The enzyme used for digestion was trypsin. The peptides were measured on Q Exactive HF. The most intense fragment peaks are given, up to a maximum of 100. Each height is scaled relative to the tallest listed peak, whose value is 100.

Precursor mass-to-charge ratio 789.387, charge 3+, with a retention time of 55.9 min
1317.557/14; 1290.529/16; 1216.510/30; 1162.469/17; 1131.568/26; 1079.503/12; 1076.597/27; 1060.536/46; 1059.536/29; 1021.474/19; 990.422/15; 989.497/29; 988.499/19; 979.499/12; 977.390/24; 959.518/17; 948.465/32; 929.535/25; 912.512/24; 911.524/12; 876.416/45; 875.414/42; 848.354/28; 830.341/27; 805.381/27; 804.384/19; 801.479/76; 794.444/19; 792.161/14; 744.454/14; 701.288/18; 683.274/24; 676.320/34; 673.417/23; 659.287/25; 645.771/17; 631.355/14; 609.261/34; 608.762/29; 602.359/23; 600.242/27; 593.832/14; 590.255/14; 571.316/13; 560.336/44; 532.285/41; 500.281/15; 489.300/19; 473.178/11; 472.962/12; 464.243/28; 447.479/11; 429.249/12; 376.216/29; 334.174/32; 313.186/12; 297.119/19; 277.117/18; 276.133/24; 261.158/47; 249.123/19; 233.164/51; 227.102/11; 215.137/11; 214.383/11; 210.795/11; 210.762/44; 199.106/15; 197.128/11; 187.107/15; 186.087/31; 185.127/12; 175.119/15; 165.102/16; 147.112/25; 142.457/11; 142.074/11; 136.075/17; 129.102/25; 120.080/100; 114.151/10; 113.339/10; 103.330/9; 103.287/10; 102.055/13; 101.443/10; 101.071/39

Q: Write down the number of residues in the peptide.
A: Its length is 21 residues.

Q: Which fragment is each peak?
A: 147.112 -> y(1), 376.216 -> y(3), 489.300 -> y(4), 560.336 -> y(5), 673.417 -> y(6), 744.454 -> y(7), 801.479 -> y(8), 929.535 -> y(9), 1076.597 -> y(10), 600.242 -> b(5), 701.288 -> b(6), 848.354 -> b(7), 977.390 -> b(8), 1162.469 -> b(10), 1290.529 -> b(11), 645.771 -> b(11)++, 129.102 -> y(1)-H2O, 911.524 -> y(9)-H2O, 912.512 -> y(9)-NH3, 593.832 -> y(11)-H2O++, 683.274 -> b(6)-H2O, 830.341 -> b(7)-H2O, 313.186 -> int. GAIA, 101.071 -> immonium Q, 102.055 -> immonium E, 120.080 -> immonium F

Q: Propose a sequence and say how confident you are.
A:
* DHSM(ox)LTFEGQQFQGAIAITQK - 99%

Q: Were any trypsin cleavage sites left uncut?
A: Count: 0.

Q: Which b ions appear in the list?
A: b5, b6, b7, b8, b10 and b11.

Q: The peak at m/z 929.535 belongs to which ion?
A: m/z 929.535 is assigned as y(9), that is, the last 9 residues (QGAIAITQK), charge 1+.